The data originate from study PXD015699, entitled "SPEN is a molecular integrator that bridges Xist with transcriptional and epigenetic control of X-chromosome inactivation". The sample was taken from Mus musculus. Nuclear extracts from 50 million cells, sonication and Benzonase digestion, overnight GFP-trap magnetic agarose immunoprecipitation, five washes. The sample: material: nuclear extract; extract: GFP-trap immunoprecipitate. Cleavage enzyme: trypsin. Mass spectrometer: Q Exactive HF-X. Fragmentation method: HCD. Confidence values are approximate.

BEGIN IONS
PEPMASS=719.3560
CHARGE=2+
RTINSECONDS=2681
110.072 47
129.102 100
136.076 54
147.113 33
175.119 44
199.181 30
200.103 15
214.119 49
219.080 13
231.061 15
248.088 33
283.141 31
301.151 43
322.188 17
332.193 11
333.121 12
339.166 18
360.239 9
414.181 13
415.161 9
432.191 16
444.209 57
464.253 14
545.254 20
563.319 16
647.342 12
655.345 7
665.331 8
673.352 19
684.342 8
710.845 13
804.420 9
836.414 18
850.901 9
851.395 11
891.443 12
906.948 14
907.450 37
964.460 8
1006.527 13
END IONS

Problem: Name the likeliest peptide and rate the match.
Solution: VNSMVAYKTPVND (secure, 99%)

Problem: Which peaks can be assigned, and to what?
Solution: {"248.088": "y2", "444.209": "y4", "545.254": "y5", "673.352": "y6", "836.414": "y7", "907.450": "y8", "1006.527": "y9", "214.119": "b2", "301.151": "b3", "432.191": "b4", "231.061": "y2-NH3", "655.345": "y6-H2O", "283.141": "b3-H2O", "414.181": "b4-H2O", "415.161": "b4-NH3", "710.845": "prec-NH3++", "219.080": "int SM", "333.121": "int NSM", "464.253": "int AYKT", "136.076": "imm(Y)"}

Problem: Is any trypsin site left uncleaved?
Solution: 1 altogether: after K8.

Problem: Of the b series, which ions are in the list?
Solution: b2, b3 and b4.

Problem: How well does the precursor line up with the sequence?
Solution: By calculation the m/z is 719.3558, which means an error of +0.3 ppm.